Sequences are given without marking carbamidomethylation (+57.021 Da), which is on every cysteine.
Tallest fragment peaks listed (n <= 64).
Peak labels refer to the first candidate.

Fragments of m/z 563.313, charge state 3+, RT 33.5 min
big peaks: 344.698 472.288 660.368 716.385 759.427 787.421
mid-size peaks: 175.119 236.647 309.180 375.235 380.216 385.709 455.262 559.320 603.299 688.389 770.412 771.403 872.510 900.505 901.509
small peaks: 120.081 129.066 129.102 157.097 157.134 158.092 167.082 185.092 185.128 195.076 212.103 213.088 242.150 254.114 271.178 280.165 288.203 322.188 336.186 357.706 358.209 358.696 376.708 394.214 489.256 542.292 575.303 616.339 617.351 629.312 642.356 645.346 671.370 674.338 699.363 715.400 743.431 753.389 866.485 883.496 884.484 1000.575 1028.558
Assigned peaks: y1 = 175.119, y2 = 288.203, y3 = 375.235, y4 = 472.288, y4^2+ = 236.647, y5 = 559.320, y5^2+ = 280.165, y6 = 660.368, y8 = 901.509, b2 = 129.066, b5 = 489.256, b6 = 603.299, b7 = 716.385, b7^2+ = 358.696, b8 = 787.421, b8^2+ = 394.214, b9 = 900.505, b10 = 1028.558, y2-NH3 = 271.178, y3-NH3 = 358.209, y4-NH3 = 455.262, y5-NH3 = 542.292, y6-H2O = 642.356, y7-H2O = 770.412, y7-NH3 = 771.403, y7-H2O^2+ = 385.709, y8-H2O = 883.496, y8-NH3 = 884.484, b7-NH3 = 699.363, a3 = 158.092, a6 = 575.303, a7 = 688.389, a8 = 759.427, a9 = 872.510, a10 = 1000.575, internal SP-CO = 157.097, internal IA-CO = 157.134, internal SP-H2O = 167.082, internal SP = 185.092, internal IA = 185.128, internal IQ = 242.150, imm(F) = 120.081
Candidate: AGGFRNIAIQTSPSLR (firm)
Modifications: none | Chemical formula: C73H122N24O22 | Calculated mass: 1686.9166 Da | Bond coverage: 12 of 15 | Observed mass: 1686.917 Da | Order taken from the database: A1-G2, G3-R5

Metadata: The sample: run type: standard. The method of fragmentation was HCD. Sample: chemically synthesised peptides.